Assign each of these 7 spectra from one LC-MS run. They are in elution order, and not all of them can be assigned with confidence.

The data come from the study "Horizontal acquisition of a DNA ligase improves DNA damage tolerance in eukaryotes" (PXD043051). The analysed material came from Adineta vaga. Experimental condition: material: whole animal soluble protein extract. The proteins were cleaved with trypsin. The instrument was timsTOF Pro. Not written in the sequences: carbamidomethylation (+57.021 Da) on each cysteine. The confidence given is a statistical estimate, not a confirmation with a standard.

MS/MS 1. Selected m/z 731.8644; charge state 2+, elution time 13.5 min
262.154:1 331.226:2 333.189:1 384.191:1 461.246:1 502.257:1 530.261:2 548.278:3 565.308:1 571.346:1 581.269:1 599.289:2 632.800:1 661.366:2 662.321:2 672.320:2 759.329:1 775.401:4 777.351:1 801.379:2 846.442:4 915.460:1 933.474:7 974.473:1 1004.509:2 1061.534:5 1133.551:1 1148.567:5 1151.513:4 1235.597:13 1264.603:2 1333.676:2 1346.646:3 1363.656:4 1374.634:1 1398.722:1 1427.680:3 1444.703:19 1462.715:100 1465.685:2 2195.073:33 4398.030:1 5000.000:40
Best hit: ESIKLDDDSERR
Probability: 0.90
Not ruled out: -
Explained peaks: 331.226: y2 | 530.261: y4-NH3 | 571.346: b5 | 662.321: y5 | 759.329: y6-H2O | 777.351: y6 | 1133.551: y9 | 1333.676: y11 | 1462.715: precursor

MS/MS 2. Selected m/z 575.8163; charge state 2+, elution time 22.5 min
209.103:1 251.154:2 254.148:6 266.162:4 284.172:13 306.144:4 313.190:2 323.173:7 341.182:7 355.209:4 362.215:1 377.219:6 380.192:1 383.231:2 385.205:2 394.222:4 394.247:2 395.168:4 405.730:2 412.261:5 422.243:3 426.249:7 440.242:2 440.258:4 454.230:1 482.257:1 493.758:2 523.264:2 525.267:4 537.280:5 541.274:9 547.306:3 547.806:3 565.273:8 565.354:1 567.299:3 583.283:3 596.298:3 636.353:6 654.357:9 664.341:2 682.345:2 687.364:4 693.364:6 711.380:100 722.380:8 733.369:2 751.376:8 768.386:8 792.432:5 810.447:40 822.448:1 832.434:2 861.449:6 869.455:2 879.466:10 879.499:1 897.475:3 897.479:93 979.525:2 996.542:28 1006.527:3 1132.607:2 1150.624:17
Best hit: GPVSVGIDAAHK
Probability: 0.99
Not ruled out: -
Explained peaks: 209.103: internal-AH | 254.148: b3 | 266.162: y2-H2O | 284.172: y2 | 313.190: a4 | 323.173: b4-H2O | 341.182: b4 | 355.209: y3 | 383.231: internal-PVSV | 385.205: internal-VGID | 395.168: internal-DAAH | 405.730: y8++ | 422.243: b5-H2O | 426.249: y4 | 440.242: y9-H2O++ | 493.758: b11-H2O++ | 523.264: y5-H2O | 541.274: y5 | 547.306: y11++ | 547.806: y11++ 13C | 567.299: precursor-NH3++ | 636.353: y6-H2O | 654.357: y6 | 693.364: y7-H2O | 711.380: y7 | 792.432: y8-H2O | 810.447: y8 | 879.466: y9-H2O | 897.479: y9 | 979.525: y10-NH3 | 996.542: y10 | 1150.624: precursor

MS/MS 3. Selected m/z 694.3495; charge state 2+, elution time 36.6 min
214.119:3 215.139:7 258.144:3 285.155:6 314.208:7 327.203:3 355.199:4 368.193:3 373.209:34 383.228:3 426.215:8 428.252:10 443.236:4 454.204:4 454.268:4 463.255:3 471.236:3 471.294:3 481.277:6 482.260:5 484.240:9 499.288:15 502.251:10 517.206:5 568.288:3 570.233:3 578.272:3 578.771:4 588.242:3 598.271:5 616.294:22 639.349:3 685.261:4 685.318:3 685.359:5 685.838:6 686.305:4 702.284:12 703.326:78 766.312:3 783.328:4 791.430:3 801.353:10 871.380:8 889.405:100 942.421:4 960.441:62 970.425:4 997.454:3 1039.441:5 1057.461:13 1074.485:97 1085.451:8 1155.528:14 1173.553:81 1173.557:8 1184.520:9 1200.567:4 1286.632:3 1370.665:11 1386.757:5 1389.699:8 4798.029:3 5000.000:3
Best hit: TIVNAWSNEPEK
Probability: 0.99
Not ruled out: -
Explained peaks: 214.119: internal-VN | 215.139: b2 | 258.144: y2-H2O | 285.155: internal-VNA | 314.208: b3 | 327.203: internal-IVN | 355.199: y3-H2O | 373.209: y3 | 428.252: b4 | 471.236: internal-VNAW | 471.294: a5 | 481.277: b5-H2O | 482.260: b5-NH3 | 484.240: y4-H2O | 499.288: b5 | 502.251: y4 | 517.206: internal-WSNE | 578.272: y10-H2O++ | 578.771: y10-NH3++ | 616.294: y5 | 685.318: y6-H2O | 685.838: precursor-NH3++ | 686.305: y6-NH3 | 703.326: y6 | 889.405: y7 | 960.441: y8 | 1057.461: y9-NH3 | 1074.485: y9 | 1173.553: y10 | 1286.632: y11

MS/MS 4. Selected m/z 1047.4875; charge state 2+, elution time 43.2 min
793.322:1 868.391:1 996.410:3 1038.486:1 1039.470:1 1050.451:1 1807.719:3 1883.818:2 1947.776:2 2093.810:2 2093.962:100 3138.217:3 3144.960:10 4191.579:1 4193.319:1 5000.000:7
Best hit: LPKPDYDQM(+15.99)NAAVEQACK
Probability: 0.60
Not ruled out: other [0.40]
Explained peaks: 1038.486: precursor-H2O++ | 1883.818: y16 | 2093.962: precursor

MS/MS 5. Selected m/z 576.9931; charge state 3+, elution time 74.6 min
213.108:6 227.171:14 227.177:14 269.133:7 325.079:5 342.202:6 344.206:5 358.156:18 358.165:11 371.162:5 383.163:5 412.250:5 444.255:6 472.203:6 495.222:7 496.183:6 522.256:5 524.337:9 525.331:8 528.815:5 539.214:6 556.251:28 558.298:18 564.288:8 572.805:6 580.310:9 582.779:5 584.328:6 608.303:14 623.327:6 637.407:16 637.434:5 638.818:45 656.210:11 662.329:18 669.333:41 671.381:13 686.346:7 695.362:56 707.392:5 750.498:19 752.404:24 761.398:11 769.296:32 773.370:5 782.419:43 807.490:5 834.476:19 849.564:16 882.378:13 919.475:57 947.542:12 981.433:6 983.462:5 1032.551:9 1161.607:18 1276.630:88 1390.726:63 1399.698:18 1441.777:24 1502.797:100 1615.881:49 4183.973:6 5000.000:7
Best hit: LLIIDEIHLLHEDR
Probability: 0.99
Not ruled out: -
Explained peaks: 227.177: b2 | 342.202: internal-IID | 495.222: internal-DEIH | 556.251: y4 | 638.818: y10++ | 669.333: y5 | 695.362: y11++ | 782.419: y6 | 919.475: y7 | 1032.551: y8 | 1161.607: y9 | 1276.630: y10 | 1502.797: y12 | 1615.881: y13
Another precursor seems to contribute: GADHDCILVLLLVHR, charge 3, m/z 577.65; its peaks: 656.210: b6 | 750.498: y6 | 769.296: b7 | 849.564: y7 | 882.378: b8

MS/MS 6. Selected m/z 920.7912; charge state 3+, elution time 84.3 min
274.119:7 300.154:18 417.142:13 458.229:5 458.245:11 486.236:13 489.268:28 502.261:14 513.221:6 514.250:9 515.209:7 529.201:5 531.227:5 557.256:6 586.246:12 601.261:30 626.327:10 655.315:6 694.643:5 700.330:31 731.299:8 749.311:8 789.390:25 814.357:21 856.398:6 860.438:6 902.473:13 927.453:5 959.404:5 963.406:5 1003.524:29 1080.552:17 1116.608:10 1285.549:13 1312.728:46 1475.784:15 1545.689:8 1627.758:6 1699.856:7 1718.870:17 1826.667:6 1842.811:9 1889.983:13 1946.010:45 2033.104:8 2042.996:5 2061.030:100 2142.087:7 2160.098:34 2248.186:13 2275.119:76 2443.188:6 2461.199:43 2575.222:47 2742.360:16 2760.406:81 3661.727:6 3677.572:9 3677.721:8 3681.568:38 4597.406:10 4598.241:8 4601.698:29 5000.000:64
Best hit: ALDWDVDGGLQDYPVITIYHPGTSK
Probability: 0.99
Not ruled out: -
Explained peaks: 300.154: b3 | 417.142: internal-DWD | 486.236: b4 | 489.268: y5 | 502.261: y9++ | 601.261: b5 | 626.327: y6 | 700.330: b6 | 789.390: y7 | 902.473: y8 | 1003.524: y9 | 1080.552: y20++ | 1116.608: y10 | 1312.728: y12 | 1475.784: y13 | 1545.689: b14 | 1718.870: y15 | 1946.010: y18 | 2042.996: y19-H2O | 2061.030: y19 | 2142.087: y20-H2O | 2160.098: y20 | 2275.119: y21 | 2443.188: y22-H2O | 2461.199: y22

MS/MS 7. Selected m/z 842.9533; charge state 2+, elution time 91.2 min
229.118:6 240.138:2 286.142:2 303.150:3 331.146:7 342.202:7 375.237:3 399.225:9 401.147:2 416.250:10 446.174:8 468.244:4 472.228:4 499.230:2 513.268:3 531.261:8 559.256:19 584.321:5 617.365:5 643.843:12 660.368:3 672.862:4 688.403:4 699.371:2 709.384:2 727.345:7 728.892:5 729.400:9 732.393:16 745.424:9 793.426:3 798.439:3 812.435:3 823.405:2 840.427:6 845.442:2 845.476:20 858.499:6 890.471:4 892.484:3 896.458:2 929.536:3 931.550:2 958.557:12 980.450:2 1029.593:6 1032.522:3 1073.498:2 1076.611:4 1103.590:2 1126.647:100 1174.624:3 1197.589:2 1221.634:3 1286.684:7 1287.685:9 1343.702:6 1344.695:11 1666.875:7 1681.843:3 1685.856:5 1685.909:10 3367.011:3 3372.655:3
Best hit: YNMSLFALGLSAELR
Probability: 0.90
Not ruled out: -
Explained peaks: 688.403: y6 | 745.424: y7 | 858.499: y8 | 929.536: y9 | 980.450: b9-NH3 | 1076.611: y10 | 1197.589: b11